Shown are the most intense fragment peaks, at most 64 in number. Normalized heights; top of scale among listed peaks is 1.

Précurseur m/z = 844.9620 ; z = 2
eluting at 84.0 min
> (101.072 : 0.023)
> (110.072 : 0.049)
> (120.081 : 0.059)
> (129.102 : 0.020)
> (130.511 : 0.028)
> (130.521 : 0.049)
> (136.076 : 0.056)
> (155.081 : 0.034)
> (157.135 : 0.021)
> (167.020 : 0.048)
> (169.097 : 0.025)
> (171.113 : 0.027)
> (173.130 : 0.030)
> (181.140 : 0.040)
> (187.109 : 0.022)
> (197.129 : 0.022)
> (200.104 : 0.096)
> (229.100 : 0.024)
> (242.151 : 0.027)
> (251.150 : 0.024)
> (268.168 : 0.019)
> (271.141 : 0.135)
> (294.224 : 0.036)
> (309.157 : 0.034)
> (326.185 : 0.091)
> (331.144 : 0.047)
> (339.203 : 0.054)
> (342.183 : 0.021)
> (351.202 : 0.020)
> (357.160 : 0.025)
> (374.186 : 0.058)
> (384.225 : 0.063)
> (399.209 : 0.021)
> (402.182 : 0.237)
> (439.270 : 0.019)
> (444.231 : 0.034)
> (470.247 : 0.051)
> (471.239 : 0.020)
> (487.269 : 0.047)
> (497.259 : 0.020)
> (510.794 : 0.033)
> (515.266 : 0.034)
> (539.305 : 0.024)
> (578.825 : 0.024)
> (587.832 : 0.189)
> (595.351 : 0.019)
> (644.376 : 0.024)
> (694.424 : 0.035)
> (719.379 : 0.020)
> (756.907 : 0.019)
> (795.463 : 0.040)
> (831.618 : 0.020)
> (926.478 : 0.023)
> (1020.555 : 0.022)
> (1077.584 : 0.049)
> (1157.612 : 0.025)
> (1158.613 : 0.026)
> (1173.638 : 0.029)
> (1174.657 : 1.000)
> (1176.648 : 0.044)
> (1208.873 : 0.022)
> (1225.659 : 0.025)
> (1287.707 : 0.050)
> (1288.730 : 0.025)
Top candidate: GAAAMIPGPQTVATEIR(+6.02)
Confidence: 99%
Mods: a heavy SILAC label on R17 | Chemical formula: C66[13C]6H123N21O23S | Theoretical neutral mass: 1687.9023 Da | Matched intensity: 62% | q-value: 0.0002 | From protein: Band 4.1-like protein 1 (EPB41L1, Q9H4G0)
Peak labels: y1+ at 181.140; y2+ at 294.224; y5+ at 595.351; y6+ at 694.424; y7+ at 795.463; y9++ at 510.794; y10++ at 539.305; y11+ at 1174.657; y11++ at 587.832; y12++ at 644.376; b3+ at 200.104; b4+ at 271.141; b5+ at 402.182; b6+ at 515.266; y11-H2O++ at 578.825; b6-H2O+ at 497.259; a2+ at 101.072; a5+ at 374.186; a6+ at 487.269; internal PG at 155.081; internal VA at 171.113; internal IPG at 268.168; internal MIP at 342.183; internal MIPG at 399.209

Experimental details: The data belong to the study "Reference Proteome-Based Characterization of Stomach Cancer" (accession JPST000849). The sample was sourced from Homo sapiens. Recorded for this sample: strain: SNU-16; material: cells; health: stomach cancer; fraction: fraction 6. Enzyme used for proteolysis: trypsin. For these measurements the instrument was Q Exactive and fragmentation was done by HCD.